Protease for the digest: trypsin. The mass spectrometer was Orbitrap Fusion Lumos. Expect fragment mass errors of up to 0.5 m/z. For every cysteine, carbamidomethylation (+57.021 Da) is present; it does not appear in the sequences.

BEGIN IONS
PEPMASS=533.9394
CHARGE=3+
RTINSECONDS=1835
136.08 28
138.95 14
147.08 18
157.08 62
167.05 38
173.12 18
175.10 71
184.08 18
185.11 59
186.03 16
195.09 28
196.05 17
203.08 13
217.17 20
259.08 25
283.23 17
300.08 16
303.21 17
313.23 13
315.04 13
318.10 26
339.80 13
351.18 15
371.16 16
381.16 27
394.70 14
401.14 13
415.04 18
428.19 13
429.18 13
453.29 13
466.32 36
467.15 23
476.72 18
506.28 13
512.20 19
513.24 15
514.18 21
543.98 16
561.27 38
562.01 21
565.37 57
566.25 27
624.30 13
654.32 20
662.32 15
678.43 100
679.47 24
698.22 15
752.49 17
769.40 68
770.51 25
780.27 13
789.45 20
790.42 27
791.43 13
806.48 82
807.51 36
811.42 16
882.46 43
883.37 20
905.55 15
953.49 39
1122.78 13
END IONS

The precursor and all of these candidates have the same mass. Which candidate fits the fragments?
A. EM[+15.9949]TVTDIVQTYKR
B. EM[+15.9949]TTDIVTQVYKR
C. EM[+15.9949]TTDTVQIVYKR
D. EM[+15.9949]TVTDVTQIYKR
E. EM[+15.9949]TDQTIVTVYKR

C.

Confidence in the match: almost certain, 99%
Peak assignments: 136.08: immonium Y; 157.08: y1-H2O; 175.10: y1; 259.08: b2-H2O; 283.23: y4 2+; 303.21: y2; 453.29: y7 2+; 466.32: y3; 561.27: y9 2+; 565.37: y4; 662.32: y11 2+; 678.43: y5; 679.47: y5 13C; 789.45: y6-NH3; 806.48: y6; 807.51: y6 13C; 905.55: y7